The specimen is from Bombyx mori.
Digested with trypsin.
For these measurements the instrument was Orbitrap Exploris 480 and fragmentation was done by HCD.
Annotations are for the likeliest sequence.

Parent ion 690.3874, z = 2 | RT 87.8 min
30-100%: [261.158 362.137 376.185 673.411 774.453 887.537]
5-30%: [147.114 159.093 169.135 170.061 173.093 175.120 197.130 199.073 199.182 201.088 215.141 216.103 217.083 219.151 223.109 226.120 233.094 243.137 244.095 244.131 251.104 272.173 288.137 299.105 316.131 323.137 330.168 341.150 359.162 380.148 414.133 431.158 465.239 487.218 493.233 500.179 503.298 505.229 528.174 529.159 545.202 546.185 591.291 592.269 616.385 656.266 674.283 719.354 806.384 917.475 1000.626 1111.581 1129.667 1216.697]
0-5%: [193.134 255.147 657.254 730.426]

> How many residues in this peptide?
12 residues long.

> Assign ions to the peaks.
y1: 175.120
IT-H2O internal: 197.130
SE-H2O internal: 199.073
IT internal: 215.141
SE internal: 217.083
a2: 223.109
b2-H2O: 233.094
EL internal: 243.137
b2: 251.104
SEL internal: 330.168
b3-H2O: 362.137
b3: 380.148
a4: 465.239
b4: 493.233
y4: 503.298
y5: 616.385
y7: 774.453
y8: 887.537
y9: 1000.626
y10: 1129.667
y11: 1216.697

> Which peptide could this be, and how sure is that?
1. YSELITGLQTVR (prob. 0.99)

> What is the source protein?
Signal transducer and activator of transcription (100302627, A0A8R2QX78), residues 132 to 143; the same sequence is also encoded elsewhere (other genes: 1).

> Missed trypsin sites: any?
No missed sites.

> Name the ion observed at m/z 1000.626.
m/z 1000.626 is due to y9, that is, the last 9 residues (LITGLQTVR), charge 1+.

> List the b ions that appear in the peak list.
b2, b3 and b4.